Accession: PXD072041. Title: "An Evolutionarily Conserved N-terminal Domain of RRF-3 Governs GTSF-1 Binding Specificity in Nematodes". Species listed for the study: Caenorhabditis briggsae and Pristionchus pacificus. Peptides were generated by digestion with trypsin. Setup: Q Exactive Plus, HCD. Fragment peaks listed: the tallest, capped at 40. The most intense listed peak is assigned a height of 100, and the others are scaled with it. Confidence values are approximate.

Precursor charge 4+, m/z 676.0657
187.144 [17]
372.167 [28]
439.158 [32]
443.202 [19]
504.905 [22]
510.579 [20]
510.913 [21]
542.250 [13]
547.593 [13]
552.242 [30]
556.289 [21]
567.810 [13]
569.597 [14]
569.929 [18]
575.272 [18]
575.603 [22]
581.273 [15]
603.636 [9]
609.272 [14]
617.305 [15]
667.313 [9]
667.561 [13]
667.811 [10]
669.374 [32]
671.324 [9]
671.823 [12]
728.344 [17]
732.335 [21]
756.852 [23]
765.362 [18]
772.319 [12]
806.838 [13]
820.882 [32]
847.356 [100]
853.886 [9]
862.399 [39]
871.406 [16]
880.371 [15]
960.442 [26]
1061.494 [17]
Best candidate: YAHAILPDHHDANGQTIDDAHIGYG [0.99]
PTMs: none
Molecular formula: C118H169N35O39
Theoretical neutral mass: 2700.2317 Da
Matched intensity: 62%
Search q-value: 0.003
Measured neutral mass: 2700.234 Da
Cleavage: one end was not made by the enzyme
Annotation:
b3	372.17
DDAH internal	439.16
b4	443.20
b14^3	504.91
b15^3	547.59
b5	556.29
b16^3	581.27
y6	617.31
b6	669.37
b12^2	671.32
b12^2 isotope	671.82
b13^2	728.34
y7	732.34
b14^2	756.85
b15^2	820.88
y8	847.36
b16-H2O^2	862.40
b16^2	871.41
y9	960.44
y10	1061.49